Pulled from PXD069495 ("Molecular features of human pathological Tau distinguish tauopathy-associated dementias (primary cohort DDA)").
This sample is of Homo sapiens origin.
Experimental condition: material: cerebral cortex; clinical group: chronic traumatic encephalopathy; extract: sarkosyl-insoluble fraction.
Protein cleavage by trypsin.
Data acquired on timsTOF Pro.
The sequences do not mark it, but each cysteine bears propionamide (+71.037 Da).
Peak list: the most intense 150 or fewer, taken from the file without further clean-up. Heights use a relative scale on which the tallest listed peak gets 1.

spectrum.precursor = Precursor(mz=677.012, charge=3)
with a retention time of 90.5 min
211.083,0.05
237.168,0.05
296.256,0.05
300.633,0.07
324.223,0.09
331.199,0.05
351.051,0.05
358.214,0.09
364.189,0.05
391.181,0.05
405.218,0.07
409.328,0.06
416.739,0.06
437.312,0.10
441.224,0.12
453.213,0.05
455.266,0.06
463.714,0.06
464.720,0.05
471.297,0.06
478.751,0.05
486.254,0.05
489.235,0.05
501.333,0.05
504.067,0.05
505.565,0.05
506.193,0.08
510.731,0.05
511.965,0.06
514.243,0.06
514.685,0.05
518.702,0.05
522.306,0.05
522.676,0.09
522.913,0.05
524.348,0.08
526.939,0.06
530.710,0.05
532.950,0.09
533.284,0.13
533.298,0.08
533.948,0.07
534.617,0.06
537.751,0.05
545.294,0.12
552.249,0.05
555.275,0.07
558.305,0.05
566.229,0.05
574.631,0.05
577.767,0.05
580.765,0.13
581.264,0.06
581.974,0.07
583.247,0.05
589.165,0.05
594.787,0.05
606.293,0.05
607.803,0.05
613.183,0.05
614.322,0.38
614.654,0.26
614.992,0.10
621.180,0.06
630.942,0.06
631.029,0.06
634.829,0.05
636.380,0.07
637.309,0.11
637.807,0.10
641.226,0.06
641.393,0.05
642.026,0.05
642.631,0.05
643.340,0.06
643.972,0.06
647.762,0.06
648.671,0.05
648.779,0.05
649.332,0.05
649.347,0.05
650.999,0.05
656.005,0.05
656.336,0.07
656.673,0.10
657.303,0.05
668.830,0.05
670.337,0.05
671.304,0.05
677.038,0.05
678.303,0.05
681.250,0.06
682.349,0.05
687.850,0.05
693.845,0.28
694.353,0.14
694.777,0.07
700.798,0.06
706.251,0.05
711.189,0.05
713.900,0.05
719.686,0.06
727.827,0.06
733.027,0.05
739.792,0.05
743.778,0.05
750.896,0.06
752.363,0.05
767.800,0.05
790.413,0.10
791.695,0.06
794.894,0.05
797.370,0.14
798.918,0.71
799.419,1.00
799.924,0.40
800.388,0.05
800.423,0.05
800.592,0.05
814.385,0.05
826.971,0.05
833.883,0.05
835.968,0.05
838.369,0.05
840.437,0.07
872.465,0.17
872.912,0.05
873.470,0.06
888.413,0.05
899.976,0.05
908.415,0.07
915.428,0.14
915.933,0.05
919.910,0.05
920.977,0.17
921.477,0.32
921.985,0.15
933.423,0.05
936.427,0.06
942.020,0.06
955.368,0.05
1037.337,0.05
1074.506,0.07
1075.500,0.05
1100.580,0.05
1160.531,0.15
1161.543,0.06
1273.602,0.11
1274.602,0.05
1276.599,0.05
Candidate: TSPFPILLSFEN(deam)HVDSPK [confident]
PTMs: deamidation on N12
Monoisotopic mass: 2028.0204 Da
Cleavages seen: 11 of 17
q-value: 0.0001
Neutral mass: 2028.014 Da
Residues whose order the peaks leave open: T1-S2, P5-I6, S9-F10, V14-D15, S16-K18
Fragment matches: y(14)++ isotope (799.419), y(14)++ (798.918), y(14)++ 2nd isotope (799.924), y(16)+++ (614.322), y(16)++ isotope (921.477), y(12)++ (693.845), y(16)+++ isotope (614.654), y(15)++ (872.465), y(16)++ (920.977), y(10) (1160.531), y(16)++ 2nd isotope (921.985), y(12)++ isotope (694.353), y(7) (797.370), y(10)++ (580.765), y(5) (545.294), y(11)++ (637.309), y(11) (1273.602), int(PILL) (437.312), y(11)++ isotope (637.807), y(14)-NH3++ (790.413), y(16)+++ 2nd isotope (614.992), int(FPI) (358.214), y(8)-H2O (908.415), y(10)++ isotope (581.264), int(PFPI) (455.266), b(6) (643.340), y(10) isotope (1161.543), y(8)++ (463.714), int(FPIL) (471.297), y(11) isotope (1274.602), y(6) (682.349), y(3) (331.199), y(14)++ 3rd isotope (800.423)